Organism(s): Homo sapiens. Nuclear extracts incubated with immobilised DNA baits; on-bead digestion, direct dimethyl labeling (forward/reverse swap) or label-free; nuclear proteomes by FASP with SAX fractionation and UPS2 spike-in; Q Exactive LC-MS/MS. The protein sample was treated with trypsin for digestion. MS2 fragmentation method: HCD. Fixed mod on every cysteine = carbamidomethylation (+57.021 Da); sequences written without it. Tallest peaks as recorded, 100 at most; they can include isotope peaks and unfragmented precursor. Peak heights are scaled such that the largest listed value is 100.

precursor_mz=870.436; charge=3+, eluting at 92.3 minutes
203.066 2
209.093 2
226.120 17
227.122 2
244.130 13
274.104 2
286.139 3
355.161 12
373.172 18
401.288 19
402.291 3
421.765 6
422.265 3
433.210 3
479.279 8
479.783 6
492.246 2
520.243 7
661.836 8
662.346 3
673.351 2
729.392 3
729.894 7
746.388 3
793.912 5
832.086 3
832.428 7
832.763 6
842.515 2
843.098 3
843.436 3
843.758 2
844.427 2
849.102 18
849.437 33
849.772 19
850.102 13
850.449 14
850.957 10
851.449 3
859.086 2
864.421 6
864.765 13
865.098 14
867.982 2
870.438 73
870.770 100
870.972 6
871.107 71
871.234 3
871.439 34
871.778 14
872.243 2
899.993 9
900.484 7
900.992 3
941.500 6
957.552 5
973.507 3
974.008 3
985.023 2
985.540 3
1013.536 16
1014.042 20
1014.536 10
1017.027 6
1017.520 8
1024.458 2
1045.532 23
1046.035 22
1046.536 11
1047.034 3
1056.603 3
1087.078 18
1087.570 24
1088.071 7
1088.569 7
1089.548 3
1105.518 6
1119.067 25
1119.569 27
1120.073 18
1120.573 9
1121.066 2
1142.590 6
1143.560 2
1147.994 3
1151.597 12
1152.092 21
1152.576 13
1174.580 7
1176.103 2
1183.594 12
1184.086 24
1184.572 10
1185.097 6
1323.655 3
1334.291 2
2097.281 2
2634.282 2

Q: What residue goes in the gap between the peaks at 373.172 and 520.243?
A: The observed gap, 147.071, agrees with the residue mass of phenylalanine (F), 147.068.

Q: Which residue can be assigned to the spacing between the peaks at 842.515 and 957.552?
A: Difference 115.037, in line with aspartate (D) (residue mass 115.027).

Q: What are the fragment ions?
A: internal SD 203.066 | b2-H2O 226.120 | b2-H2O isotope 227.122 | b2 244.130 | internal ASD 274.104 | internal GID 286.139 | b3-H2O 355.161 | b3 373.172 | y3 401.288 | y3 isotope 402.291 | y7²⁺ 421.765 | y7²⁺ isotope 422.265 | y8²⁺ 479.279 | y8²⁺ isotope 479.783 | a4 492.246 | b4 520.243 | y13²⁺ 729.392 | y14²⁺ 793.912 | y7 842.515 | precursor-CH4SO³⁺ 849.102 | precursor-CH4SO³⁺ isotope 849.437 | precursor-CH4SO³⁺ 2nd isotope 849.772 | precursor-CH4SO³⁺ 3rd isotope 850.102 | precursor-NH3³⁺ 864.765 | precursor-NH3³⁺ isotope 865.098 | precursor³⁺ 870.438 | precursor³⁺ isotope 870.770 | precursor³⁺ 2nd isotope 871.107 | precursor³⁺ 3rd isotope 871.439 | y16²⁺ 899.993 | y8 957.552 | y17²⁺ 973.507 | y17²⁺ isotope 974.008 | y18-CH4SO²⁺ 985.023 | y19-CH4SO²⁺ 1013.536 | y19-CH4SO²⁺ isotope 1014.042 | y19-CH4SO²⁺ 2nd isotope 1014.536 | y18²⁺ 1017.027 | y18²⁺ isotope 1017.520 | y19²⁺ 1045.532 | y19²⁺ isotope 1046.035 | y19²⁺ 2nd isotope 1046.536 | y19²⁺ 3rd isotope 1047.034 | y20²⁺ 1119.067 | y20²⁺ isotope 1119.569 | y20²⁺ 2nd isotope 1120.073 | y20²⁺ 3rd isotope 1120.573 | y10-NH3 1142.590 | y21-CH4SO²⁺ 1151.597 | y21-CH4SO²⁺ isotope 1152.092 | y21-H2O²⁺ 1174.580 | y21²⁺ 1183.594 | y21²⁺ isotope 1184.086

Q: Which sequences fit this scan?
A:
#1 DKEFGSM(+15.99)VLELNASDDRGIDIIR (very high)